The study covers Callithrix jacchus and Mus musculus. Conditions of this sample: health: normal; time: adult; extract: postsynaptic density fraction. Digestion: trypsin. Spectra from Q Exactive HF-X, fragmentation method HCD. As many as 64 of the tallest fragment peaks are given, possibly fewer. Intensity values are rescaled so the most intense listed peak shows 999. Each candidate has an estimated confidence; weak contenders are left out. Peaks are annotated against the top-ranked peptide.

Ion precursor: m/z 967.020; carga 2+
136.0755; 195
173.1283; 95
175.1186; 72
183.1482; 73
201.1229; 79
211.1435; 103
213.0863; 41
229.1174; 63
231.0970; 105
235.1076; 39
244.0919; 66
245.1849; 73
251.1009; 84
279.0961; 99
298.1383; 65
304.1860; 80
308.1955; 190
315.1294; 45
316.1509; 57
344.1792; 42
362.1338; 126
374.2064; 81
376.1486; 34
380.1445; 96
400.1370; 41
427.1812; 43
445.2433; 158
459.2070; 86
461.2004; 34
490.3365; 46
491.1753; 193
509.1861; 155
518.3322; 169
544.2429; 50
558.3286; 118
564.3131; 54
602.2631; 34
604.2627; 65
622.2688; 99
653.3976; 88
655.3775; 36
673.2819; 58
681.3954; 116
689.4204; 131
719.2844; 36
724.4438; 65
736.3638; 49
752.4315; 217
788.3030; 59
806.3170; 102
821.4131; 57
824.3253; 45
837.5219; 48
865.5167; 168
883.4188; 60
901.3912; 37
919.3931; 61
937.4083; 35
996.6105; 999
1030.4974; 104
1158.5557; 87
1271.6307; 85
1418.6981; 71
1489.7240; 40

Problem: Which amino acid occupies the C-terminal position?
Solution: L/I, that is, leucine or isoleucine.

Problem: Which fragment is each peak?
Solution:
- 136.0755: Y immonium
- 173.1283: internal SI-CO
- 183.1482: internal IP-CO
- 201.1229: internal SI
- 211.1435: internal IP
- 213.0863: internal TE-H2O
- 229.1174: internal ID
- 231.0970: internal TE
- 235.1076: internal YA
- 245.1849: y2
- 251.1009: a2
- 279.0961: b2
- 298.1383: internal IDS-H2O
- 308.1955: internal IPP
- 316.1509: internal IDS
- 344.1792: internal TEI
- 362.1338: b3-H2O
- 374.2064: internal PLY
- 380.1445: b3
- 445.2433: internal PLYA
- 459.2070: internal TEID
- 491.1753: b4-H2O
- 509.1861: b4
- 518.3322: internal PPLPL
- 558.3286: internal PLYAL
- 604.2627: b5-H2O
- 622.2688: b5
- 655.3775: internal PLPLYA
- 681.3954: internal PPLPLY
- 689.4204: y6
- 719.2844: b6-H2O
- 806.3170: b7-H2O
- 824.3253: b7
- 919.3931: b8-H2O
- 937.4083: b8
- 996.6105: y9

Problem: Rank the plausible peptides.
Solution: DYTEIDSIPPLPLYALL
Reliability: near certain

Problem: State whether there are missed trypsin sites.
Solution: None were missed.